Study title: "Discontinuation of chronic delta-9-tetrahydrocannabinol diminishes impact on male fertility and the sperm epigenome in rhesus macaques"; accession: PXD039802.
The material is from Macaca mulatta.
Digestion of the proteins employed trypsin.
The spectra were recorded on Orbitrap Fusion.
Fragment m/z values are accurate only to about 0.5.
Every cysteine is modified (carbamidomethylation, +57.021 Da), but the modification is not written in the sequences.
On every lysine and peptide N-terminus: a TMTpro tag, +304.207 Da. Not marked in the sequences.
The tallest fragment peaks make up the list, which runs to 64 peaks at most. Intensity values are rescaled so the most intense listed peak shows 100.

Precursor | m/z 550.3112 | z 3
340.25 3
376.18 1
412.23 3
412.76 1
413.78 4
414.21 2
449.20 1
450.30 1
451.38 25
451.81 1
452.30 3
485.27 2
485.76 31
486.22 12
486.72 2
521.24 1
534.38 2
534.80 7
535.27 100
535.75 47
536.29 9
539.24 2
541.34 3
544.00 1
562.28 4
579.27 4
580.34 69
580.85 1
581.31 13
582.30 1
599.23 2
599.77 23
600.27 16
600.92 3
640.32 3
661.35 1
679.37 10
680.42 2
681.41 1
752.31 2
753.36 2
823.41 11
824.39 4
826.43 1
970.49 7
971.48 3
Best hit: DNFAAFVEK (confidence 99%)
Molecular formula: C64[13C]14H119N13[15N]4O21 | Calculated monoisotopic mass: 1647.9118 Da | Precursor error: +0.0 ppm | Share of listed intensity explained: 67% | Measured neutral mass: 1647.912 Da | Residues whose order the peaks leave open: D1-N2, F3-A4
Assignments: 535.27 b7(2+); 580.34 y2; 485.76 b6(2+); 451.38 y1; 599.77 b8(2+); 823.41 b5; 679.37 y3; 970.49 b6; 562.28 y2-H2O; 413.78 y4(2+); 824.39 b5 isotope; 340.25 y3(2+); 412.23 b5(2+); 971.48 b6 isotope; 680.42 y3 isotope; 752.31 b4; 534.38 b2